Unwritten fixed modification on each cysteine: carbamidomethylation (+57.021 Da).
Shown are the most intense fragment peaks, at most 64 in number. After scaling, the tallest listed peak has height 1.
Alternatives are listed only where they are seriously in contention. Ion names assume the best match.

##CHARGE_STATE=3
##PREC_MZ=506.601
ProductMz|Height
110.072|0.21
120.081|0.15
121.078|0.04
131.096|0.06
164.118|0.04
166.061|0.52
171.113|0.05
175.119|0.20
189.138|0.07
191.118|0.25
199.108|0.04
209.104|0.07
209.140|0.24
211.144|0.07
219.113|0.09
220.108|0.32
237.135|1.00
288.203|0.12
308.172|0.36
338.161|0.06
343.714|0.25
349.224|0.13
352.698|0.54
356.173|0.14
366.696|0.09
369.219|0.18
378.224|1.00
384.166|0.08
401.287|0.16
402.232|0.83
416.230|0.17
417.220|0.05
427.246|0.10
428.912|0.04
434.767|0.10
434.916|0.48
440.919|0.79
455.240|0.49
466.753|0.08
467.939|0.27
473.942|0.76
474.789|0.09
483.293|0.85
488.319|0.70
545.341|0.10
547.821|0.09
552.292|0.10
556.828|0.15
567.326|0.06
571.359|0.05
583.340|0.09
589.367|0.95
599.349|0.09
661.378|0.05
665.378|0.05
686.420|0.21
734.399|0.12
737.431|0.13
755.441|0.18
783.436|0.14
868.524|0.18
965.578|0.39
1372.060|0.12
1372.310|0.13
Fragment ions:
y1 +R	175.119
y2 +L	288.203
y3 +L	401.287
y4 +S	488.319
y5 +T	589.367
y6 +P	686.420
y6++	343.714
b2 +VH	237.135
b3 +A	308.172
b4 +F	455.240
b5 +P	552.292
b6 +L	665.378
y5-H2O	571.359
y7-H3PO4	755.441
y7-H3PO4++	378.224
y8-H3PO4	868.524
y8-H3PO4++	434.767
y9-H3PO4	965.578
y9-H3PO4++	483.293
y10-H3PO4++	556.828
b7-H3PO4	734.399
b8-H3PO4++	416.230
b9-H3PO4++	466.753
a2	209.140
a4	427.246
parent-H3PO4+++	473.942
int PT-CO	171.113
int AF-CO	191.118
int PT	199.108
int HA	209.104
int PL	211.144
int AF	219.113
int HAF	356.173
H immonium	110.072
F immonium	120.081
Rank 1: VHAFPLS[Phospho]PTSLLR, 0.99
Molecular formula: C67H109N18O20P; Bonds covered: 11 of 12; Species: Arabidopsis thaliana; Precursor neutral mass: 1516.781 Da

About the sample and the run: Sampled organism(s): Arabidopsis thaliana. Conditions of this sample: material: aerial parts; treatment: wind 4 m/s for 5 min; genotype: MKK1-TurboID transgenic. The mass spectrometer was Orbitrap Fusion Lumos.